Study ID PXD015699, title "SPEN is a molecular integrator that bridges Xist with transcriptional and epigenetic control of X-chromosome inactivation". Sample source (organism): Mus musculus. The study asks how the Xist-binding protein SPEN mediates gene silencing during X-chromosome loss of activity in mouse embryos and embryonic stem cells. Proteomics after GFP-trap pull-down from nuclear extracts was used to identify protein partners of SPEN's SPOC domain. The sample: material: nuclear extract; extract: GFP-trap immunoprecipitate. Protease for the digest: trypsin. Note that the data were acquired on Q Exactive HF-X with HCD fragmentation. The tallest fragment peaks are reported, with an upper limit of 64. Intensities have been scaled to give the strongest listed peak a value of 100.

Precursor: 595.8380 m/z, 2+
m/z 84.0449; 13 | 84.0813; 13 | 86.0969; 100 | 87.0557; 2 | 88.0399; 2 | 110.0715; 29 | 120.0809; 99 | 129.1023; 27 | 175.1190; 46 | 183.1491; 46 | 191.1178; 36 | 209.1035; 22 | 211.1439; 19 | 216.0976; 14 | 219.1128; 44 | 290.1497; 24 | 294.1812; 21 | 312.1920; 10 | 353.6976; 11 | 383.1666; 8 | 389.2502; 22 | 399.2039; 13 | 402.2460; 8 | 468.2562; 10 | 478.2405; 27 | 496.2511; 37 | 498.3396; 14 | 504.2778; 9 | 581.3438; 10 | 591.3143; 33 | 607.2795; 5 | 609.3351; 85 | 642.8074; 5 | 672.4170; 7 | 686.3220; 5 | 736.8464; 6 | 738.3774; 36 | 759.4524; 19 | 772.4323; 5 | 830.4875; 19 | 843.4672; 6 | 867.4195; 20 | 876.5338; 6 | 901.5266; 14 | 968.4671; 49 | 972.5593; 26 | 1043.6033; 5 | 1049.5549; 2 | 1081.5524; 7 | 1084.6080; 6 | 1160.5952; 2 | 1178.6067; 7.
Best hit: FAAAASWLVVR - 99%
Formula: C57H87N15O13; Monoisotopic mass: 1189.6608 Da; Error: +0.6 ppm; Explained intensity: 40%; Cleavages seen: 7 of 10; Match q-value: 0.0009; From protein: TERF1-interacting nuclear factor 2 (Tinf2, Q9QXG9); Residues: 14-24; Order taken from the database: W7-V10
Peak annotations: 175.1190 = y1 | 672.4170 = y5 | 759.4524 = y6 | 830.4875 = y7 | 901.5266 = y8 | 972.5593 = y9 | 1043.6033 = y10 | 219.1128 = b2 | 290.1497 = b3 | 191.1178 = a2 | 86.0969 = immonium L/I | 120.0809 = immonium F
Probable co-eluting peptide: HASSILPITEFSDITR (3+, m/z 596.32): 209.1035 = b2 | 383.1666 = b4 | 389.2502 = y3 | 496.2511 = b5 | 504.2778 = y4 | 609.3351 = b6 | 738.3774 = y6 | 867.4195 = y7 | 968.4671 = y8 | 1081.5524 = y9 | 1178.6067 = y10